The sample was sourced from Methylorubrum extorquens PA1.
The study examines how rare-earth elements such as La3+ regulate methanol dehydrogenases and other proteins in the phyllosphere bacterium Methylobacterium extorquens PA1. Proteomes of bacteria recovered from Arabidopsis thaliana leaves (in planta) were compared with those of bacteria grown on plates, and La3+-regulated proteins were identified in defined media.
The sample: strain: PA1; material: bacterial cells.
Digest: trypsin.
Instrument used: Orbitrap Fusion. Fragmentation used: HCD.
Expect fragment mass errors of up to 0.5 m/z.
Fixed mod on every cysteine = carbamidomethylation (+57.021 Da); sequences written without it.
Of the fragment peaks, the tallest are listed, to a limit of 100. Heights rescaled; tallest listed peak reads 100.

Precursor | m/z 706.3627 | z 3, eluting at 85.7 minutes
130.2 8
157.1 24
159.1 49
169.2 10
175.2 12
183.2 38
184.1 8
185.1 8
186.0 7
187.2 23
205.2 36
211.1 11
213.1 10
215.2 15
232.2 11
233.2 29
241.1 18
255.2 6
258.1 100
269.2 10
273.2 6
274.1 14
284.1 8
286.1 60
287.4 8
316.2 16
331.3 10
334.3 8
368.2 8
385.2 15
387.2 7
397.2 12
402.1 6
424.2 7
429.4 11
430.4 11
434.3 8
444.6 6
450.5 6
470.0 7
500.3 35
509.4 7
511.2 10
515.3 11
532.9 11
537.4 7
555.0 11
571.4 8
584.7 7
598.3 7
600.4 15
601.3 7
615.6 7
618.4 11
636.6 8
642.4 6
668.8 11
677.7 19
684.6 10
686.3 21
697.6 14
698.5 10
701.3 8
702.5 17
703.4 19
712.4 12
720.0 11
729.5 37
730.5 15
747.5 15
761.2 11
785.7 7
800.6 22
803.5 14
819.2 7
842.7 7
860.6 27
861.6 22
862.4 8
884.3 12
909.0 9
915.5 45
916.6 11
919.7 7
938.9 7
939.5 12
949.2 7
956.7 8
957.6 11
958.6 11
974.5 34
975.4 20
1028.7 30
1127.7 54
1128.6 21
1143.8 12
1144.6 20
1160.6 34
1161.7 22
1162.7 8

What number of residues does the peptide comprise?
The peptide has 19 residues.

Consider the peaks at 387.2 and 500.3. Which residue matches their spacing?
The gap equals 113.1 and corresponds to leucine or isoleucine (L/I), which has a residue mass of 113.1.

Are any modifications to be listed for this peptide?
No, none to report.

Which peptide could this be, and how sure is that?
- TMTIDGQPIWNGTSDLIVR (confidence 99%)

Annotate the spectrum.
175.2,y(1)
274.1,y(2)
387.2,y(3)
500.3,y(4)
615.6,y(5)
702.5,y(6)
803.5,y(7)
860.6,y(8)
974.5,y(9)
1160.6,y(10)
686.3,y(12)++
233.2,b(2)
334.3,b(3)
747.5,b(7)
157.1,y(1)-H2O
316.2,b(3)-H2O
729.5,b(7)-H2O
939.5,b(9)-H2O
205.2,a(2)
159.1,immonium W
730.5,b(7)-H2O isotope
975.4,y(9) isotope
1161.7,y(10) isotope

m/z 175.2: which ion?
m/z 175.2, ion y(1), the last residue (R), charge 1+.

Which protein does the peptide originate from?
Glutamine amidotransferase (BK022_18205, Q8RPA2), residues 36 to 54 (not unique: other genes encoding it, 1).

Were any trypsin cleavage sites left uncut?
No.